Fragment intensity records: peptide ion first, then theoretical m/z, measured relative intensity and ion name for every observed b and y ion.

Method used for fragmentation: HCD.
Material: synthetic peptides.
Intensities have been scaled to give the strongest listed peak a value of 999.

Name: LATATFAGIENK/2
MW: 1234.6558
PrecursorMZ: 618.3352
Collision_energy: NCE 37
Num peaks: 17
147.113 181 y1
185.128 999 b2
261.156 790 y2
286.176 336 b3
357.213 23 b4
389.708 14 y7++
390.198 456 y3
458.261 10 b5
503.282 177 y4
526.275 12 y10++
560.304 750 y5
631.341 809 y6
778.409 438 y7
879.457 441 y8
950.494 175 y9
1051.542 180 y10
1122.579 69 y11

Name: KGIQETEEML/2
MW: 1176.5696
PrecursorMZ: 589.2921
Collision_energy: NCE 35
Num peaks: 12
132.102 675 y1
186.124 15 b2
263.142 333 y2
299.208 66 b3
329.182 42 b6++
427.266 62 b4
458.225 39 b8++
556.309 152 b5
657.357 133 b6
786.399 386 b7
915.442 999 b8
1046.482 196 b9

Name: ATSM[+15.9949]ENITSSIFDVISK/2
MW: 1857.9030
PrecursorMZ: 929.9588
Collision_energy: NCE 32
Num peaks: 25
147.113 96 y1
173.092 53 b2
234.145 431 y2
260.124 49 b3
347.229 363 y3
407.159 58 b4
446.297 250 y4
536.202 82 b5
561.324 196 y5
650.245 96 b6
708.393 308 y6
763.329 120 b7
800.400 15 y14++
821.477 104 y7
864.377 25 b8
908.509 197 y8
995.541 400 y9
1038.441 7 b10
1096.589 999 y10
1209.672 216 y11
1323.715 226 y12
1413.620 7 b13
1452.758 155 y13
1599.793 6 y14
1686.825 12 y15

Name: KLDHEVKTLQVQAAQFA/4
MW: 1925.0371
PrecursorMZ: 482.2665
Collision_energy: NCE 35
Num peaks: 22
237.123 999 y2
242.186 62 b2
312.161 96 b5++
357.213 130 b3
398.228 109 b10+++
431.250 215 b11+++
473.937 417 b12+++
476.267 62 b8++
494.272 115 b4
497.616 196 b13+++
532.809 93 b9++
596.838 416 b10++
602.838 44 y11++
623.315 145 b5
646.372 552 b11++
710.401 399 b12++
722.383 248 b6
745.920 450 b13++
781.438 179 b14++
850.478 61 b7
1064.610 44 b9
1192.668 32 b10

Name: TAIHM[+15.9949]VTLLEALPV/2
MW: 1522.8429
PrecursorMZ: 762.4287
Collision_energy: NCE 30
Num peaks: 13
118.086 20 y1
215.139 999 y2
328.223 57 y3
442.239 33 b8++
498.781 60 b9++
563.302 95 b10++
669.339 48 b6
770.387 52 b7
883.471 148 b8
996.555 135 b9
1125.597 99 b10
1196.634 214 b11
1309.718 87 b12